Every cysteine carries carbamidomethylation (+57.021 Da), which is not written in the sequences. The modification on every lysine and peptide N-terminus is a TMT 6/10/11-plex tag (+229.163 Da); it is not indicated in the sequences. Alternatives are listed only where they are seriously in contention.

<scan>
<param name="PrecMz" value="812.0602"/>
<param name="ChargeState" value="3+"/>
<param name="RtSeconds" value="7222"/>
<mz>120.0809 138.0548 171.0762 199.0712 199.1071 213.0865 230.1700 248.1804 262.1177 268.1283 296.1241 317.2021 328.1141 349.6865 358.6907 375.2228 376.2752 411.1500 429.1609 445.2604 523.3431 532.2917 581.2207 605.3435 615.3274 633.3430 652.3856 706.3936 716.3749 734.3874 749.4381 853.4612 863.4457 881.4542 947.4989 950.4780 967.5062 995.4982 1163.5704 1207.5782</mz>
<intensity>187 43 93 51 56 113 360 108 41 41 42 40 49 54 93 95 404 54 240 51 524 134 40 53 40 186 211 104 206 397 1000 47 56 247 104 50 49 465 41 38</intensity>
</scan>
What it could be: {"SQSTTFNPDDM[+15.9949]SEPEFK": 0.90}
Formula: C99[13C]8H162N22[15N]2O38S | Precursor error: +7.2 ppm | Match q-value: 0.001 | Species: Homo sapiens | Precursor neutral mass: 2433.159 Da | Residues the ladder does not order: P8-D9, D10-E13
Peak identities:
ion	m/z
imm(F)	120.0809
internal PD	213.0865
tag ion	230.1700
internal FN	262.1177
b1	317.2021
internal PDD	328.1141
y4²⁺	375.2228
y1	376.2752
b2	445.2604
y2	523.3431
b3	532.2917
a4	605.3435
b4-H2O	615.3274
b4	633.3430
y3	652.3856
a5	706.3936
b5-H2O	716.3749
b5	734.3874
y4	749.4381
a6	853.4612
b6-H2O	863.4457
b6	881.4542
y6-H2O	947.4989
a7	967.5062
b7	995.4982
y8-CH4SO	1163.5704
b9	1207.5782

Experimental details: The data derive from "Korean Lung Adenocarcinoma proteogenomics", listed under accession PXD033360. organism=Homo sapiens. Conditions of this sample: material: lung tissue; clinical group: never-smoker lung adenocarcinoma without EGFR or ALK alteration; extract: tryptic peptides, high-pH reversed-phase fraction, global proteome; fraction: 21. Proteolysis was carried out with trypsin. Fragment spectra were generated by HCD and measured on Q Exactive.